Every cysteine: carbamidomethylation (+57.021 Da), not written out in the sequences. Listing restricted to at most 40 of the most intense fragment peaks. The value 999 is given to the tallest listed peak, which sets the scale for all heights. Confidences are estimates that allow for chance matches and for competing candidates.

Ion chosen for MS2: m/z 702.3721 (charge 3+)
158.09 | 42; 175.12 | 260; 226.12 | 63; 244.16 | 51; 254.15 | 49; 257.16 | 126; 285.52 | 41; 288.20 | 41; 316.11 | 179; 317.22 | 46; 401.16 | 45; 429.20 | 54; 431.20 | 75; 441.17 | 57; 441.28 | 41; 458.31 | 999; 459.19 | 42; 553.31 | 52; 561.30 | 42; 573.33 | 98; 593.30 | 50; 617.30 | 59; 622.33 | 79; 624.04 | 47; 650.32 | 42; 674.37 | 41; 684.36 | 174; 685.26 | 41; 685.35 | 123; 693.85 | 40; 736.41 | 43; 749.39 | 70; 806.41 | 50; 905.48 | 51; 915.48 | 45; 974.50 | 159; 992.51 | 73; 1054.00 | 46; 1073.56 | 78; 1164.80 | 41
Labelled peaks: 431.20 (y(3) +HM(+15.99)K) | 617.30 (y(5) +SV) | 915.48 (y(8) +NAL) | 593.30 (b(6)) | 650.32 (b(7) +G) | 749.39 (b(8) +V) | 806.41 (b(9) +G) | 905.48 (b(10) +V) | 992.51 (b(11) +S) | 553.31 (y(5)-CH4SO) | 974.50 (b(11)-H2O) | 1073.56 (b(12)-H2O) | 622.33 (a(7))
Peptide call: (+42.01)-VSGGLHGVGVSVVNALSVHM(+15.99)K
Posterior probability: 25%
Close rivals: another sequence or form (confidence 75%)
Measured neutral mass: 2104.094 Da

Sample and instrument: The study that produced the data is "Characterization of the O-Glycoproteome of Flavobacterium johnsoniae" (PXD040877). Sample: Flavobacterium johnsoniae UW101. Conditions of this sample: strain: UW101; material: soluble fraction; extract: SDS-PAGE gel bands, trypsin digest. The protein sample was treated with trypsin for digestion. For these measurements the instrument was Orbitrap Fusion Lumos.